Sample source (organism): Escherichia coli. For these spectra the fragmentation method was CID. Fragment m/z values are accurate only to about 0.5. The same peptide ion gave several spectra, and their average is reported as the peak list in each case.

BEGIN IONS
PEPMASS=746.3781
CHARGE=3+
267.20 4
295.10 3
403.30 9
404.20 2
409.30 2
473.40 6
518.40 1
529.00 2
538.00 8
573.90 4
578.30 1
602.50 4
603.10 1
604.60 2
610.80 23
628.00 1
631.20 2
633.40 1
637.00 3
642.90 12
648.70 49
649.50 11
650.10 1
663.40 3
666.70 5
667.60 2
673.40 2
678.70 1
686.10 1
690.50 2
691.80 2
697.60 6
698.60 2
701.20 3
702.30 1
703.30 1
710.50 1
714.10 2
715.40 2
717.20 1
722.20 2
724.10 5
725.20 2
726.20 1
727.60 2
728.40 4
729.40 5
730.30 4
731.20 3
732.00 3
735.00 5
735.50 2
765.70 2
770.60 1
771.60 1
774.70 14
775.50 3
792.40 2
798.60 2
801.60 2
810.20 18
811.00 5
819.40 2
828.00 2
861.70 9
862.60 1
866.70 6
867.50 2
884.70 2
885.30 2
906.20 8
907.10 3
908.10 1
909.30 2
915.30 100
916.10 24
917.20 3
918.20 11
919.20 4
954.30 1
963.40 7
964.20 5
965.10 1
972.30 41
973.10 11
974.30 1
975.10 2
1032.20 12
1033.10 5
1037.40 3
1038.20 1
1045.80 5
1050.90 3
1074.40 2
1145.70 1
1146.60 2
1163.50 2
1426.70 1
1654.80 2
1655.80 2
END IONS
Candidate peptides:
1. FFNPIASEKEEGTRLDLDR	99%
Modified residues: none | Chemical formula: C98H153N27O33 | Theoretical neutral mass: 2236.1124 Da | Cleavages seen: 11 of 18 | From protein: Small ribosomal subunit protein bS16 (rpsP, P0A7T3) | Stretches of unproven order: S7-K9, G12-D16, L17-D18
Fragment assignments: 915.30 y16++, 648.70 y17+++, 972.30 y17++, 610.80 y16+++, 810.20 y14++, 774.70 y13++, 1032.20 b18++, 918.20 b16++, 403.30 y3+, 538.00 y9++, 473.40 y8++, 697.60 y18+++, 866.70 y15++, 1045.80 y18++, 602.50 y10++, 267.20 a2+, 295.10 b2+, 409.30 b3+, 404.20 y3+ isotope